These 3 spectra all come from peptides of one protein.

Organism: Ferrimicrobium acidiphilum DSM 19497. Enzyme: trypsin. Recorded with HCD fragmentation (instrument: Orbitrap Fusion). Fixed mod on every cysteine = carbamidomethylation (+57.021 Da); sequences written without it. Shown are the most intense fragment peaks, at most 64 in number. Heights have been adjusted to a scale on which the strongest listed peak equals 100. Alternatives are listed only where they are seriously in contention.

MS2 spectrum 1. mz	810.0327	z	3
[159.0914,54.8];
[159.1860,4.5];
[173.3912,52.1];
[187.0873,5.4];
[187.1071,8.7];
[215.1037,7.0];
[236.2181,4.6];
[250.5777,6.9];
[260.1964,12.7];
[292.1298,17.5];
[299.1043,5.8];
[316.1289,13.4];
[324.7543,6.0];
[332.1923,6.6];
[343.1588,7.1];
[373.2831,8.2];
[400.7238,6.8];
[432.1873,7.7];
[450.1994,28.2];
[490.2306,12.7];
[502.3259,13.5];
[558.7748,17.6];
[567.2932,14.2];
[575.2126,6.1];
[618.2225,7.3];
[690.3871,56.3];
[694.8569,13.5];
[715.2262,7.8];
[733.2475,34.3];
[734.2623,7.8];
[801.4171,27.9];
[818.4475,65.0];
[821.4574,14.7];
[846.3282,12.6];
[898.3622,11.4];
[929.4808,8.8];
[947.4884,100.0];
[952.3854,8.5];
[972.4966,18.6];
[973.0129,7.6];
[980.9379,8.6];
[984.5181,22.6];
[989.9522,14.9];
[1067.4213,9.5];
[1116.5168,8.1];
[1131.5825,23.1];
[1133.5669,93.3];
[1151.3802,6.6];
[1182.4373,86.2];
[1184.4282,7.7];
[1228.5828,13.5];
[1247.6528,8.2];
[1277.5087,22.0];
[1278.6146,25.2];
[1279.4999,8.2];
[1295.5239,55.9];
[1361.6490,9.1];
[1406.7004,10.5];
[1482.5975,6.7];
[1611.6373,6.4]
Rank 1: YQGTPSSCADDIWEQGMEILK (confident)
Annotation: 947.4884 y(8), 1133.5669 y(9), 1182.4373 b(11), 818.4475 y(7), 690.3871 y(6), 1295.5239 b(12), 159.0914 imm(W), 450.1994 b(4), 801.4171 y(7)-NH3, 1277.5087 b(12)-H2O, 558.7748 y(9)-NH3++, 292.1298 b(2), 989.9522 y(17)++, 567.2932 y(9)++, 502.3259 y(4), 316.1289 int WE, 260.1964 y(2), 1067.4213 b(10), 929.4808 y(8)-H2O, 980.9379 y(17)-H2O++, 952.3854 b(9), 373.2831 y(3), 432.1873 b(4)-H2O, 618.2225 int PSSCAD, 400.7238 y(7)-H2O++
Further peaks fit a co-eluting peptide: DVQFFYNLYVANK, charge 2, m/z 810.91; its peaks: 215.1037 b(2), 332.1923 y(3), 490.2306 b(4), 821.4574 y(7), 984.5181 y(8), 1131.5825 y(9)

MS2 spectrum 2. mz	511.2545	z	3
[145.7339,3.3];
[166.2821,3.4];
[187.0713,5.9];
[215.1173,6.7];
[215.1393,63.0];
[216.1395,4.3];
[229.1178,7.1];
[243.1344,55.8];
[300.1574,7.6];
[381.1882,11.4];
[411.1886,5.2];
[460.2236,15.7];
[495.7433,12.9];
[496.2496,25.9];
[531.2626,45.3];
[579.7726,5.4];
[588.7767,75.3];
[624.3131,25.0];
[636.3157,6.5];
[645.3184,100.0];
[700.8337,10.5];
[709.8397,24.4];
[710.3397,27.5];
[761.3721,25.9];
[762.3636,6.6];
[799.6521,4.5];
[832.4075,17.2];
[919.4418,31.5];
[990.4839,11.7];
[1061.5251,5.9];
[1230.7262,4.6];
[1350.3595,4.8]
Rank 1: LEIDAASAHQGYTR (confident)
Annotation: 645.3184 y(12)++, 588.7767 y(11)++, 215.1393 a(2), 243.1344 b(2), 531.2626 y(10)++, 919.4418 y(8), 710.3397 y(13)++ isotope, 496.2496 y(4), 761.3721 y(6), 624.3131 y(5), 709.8397 y(13)++, 832.4075 y(7), 460.2236 y(8)++, 495.7433 y(9)++, 990.4839 y(9), 381.1882 y(6)++, 700.8337 y(13)-H2O++, 300.1574 int IDA, 229.1178 int ID, 636.3157 y(12)-H2O++, 1061.5251 y(10), 187.0713 int DA, 579.7726 y(11)-H2O++

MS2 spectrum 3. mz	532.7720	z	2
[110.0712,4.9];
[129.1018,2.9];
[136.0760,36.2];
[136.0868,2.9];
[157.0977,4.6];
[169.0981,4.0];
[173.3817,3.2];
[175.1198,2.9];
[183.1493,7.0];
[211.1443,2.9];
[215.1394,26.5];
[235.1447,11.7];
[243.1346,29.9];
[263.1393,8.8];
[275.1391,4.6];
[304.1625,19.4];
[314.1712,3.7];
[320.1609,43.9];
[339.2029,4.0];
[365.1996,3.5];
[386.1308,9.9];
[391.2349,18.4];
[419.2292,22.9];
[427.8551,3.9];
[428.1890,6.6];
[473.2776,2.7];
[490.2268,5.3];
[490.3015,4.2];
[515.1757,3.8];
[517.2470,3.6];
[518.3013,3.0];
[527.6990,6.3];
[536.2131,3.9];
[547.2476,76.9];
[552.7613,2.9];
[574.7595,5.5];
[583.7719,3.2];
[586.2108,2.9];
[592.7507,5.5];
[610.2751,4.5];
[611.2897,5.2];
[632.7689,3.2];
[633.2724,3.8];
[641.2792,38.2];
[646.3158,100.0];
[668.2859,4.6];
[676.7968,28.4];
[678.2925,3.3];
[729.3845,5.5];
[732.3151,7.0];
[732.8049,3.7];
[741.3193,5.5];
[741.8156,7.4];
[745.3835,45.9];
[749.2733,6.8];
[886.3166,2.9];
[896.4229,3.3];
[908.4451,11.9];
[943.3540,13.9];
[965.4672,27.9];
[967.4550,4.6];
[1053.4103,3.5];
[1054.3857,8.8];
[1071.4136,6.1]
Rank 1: VGYVVGADER (confident)
Annotation: 646.3158 y(6), 547.2476 y(5), 745.3835 y(7), 320.1609 b(3), 136.0760 imm(Y), 965.4672 y(9), 419.2292 b(4), 304.1625 y(2), 391.2349 a(4), 908.4451 y(8), 235.1447 int YV-CO, 263.1393 int YV, 490.2268 y(4), 157.0977 b(2), 490.3015 a(5), 518.3013 b(5), 129.1018 a(2), 175.1198 y(1)

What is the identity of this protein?
FeS cluster assembly protein SufD (sufD, A0A0D8FYZ7).

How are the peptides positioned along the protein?
YQGTPSSCADDIWEQGMEILK (49-69), LEIDAASAHQGYTR (220-233), VGYVVGADER (251-260).

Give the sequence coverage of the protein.
The covered part amounts to 45 of 399 residues (11%).